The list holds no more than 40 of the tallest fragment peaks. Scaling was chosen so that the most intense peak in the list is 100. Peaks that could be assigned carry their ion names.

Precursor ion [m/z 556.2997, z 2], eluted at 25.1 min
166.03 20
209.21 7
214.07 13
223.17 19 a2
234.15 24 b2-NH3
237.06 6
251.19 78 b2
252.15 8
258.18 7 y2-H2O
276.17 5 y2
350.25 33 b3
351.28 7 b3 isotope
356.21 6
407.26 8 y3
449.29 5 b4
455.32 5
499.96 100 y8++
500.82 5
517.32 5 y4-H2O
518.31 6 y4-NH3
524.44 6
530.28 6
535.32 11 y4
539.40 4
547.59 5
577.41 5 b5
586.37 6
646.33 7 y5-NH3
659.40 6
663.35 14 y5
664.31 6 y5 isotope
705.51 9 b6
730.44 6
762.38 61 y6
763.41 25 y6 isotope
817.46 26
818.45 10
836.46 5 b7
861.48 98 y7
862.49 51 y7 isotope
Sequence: LHVVQQMEK
Chance of being right: 99%
Modified residues: none; Monoisotopic mass: 1110.5856 Da; Precursor mass error: -0.6 ppm; Intensity explained: 80%; Bonds covered: 7 of 8; Measured neutral mass: 1110.585 Da; Order not shown by the fragments: E8-K9

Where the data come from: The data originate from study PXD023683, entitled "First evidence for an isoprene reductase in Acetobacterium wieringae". Sample conditions: organism: enrichment culture (Acetobacterium wieringae and Comamonas sp.); material: cells; medium: H2/bicarbonate minimal medium; treatment: isoprene; time: 10 days. The digesting enzyme was trypsin. Mass spectrometer Orbitrap Fusion Lumos, fragmentation HCD. MS2 resolution: low (0.5 m/z tolerance).